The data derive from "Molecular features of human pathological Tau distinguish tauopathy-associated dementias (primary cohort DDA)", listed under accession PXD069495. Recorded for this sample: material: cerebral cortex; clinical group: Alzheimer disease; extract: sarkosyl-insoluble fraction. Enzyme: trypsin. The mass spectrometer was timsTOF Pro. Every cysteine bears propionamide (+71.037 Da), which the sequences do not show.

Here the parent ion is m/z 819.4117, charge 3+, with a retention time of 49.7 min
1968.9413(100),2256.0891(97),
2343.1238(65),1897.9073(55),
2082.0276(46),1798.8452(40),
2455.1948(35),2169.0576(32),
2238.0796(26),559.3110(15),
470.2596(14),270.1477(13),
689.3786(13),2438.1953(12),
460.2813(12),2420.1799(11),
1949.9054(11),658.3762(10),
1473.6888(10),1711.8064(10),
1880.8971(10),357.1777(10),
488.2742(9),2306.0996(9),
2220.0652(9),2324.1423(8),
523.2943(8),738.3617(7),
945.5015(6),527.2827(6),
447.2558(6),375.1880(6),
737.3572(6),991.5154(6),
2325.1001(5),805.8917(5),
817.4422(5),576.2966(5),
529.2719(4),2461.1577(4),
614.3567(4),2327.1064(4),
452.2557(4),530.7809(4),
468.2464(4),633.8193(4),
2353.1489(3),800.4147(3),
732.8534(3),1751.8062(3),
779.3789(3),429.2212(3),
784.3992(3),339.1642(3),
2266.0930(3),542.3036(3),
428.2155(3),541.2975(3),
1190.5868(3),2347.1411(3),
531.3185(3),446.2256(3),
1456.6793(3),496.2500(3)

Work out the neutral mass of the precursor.
The m/z less the proton mass (1.00728), all multiplied by 3, is 2455.213 Da.

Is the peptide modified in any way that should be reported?
Nope.

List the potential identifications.
LSSSLAVSTHPDAMNQQLETAQK [very high, 99%]

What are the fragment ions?
447.2558 is y4; 576.2966 is y5; 689.3786 is y6; 817.4422 is y7; 945.5015 is y8; 1190.5868 is y10; 1473.6888 is y13; 737.3572 is y13^2+; 805.8917 is y14^2+; 1711.8064 is y15; 1798.8452 is y16; 1897.9073 is y17; 1968.9413 is y18; 2082.0276 is y19; 2169.0576 is y20; 2256.0891 is y21; 2343.1238 is y22; 375.1880 is b4; 488.2742 is b5; 559.3110 is b6; 658.3762 is b7; 633.8193 is b13^2+; 1880.8971 is b18; 800.4147 is y7-NH3; 1456.6793 is y13-NH3; 2238.0796 is y21-H2O; 2325.1001 is y22-H2O; 270.1477 is b3-H2O; 357.1777 is b4-H2O; 470.2596 is b5-H2O; 541.2975 is b6-H2O

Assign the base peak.
m/z 1968.9413 represents y18, namely the last 18 residues (AVSTHPDAMNQQLETAQK), charge 1+.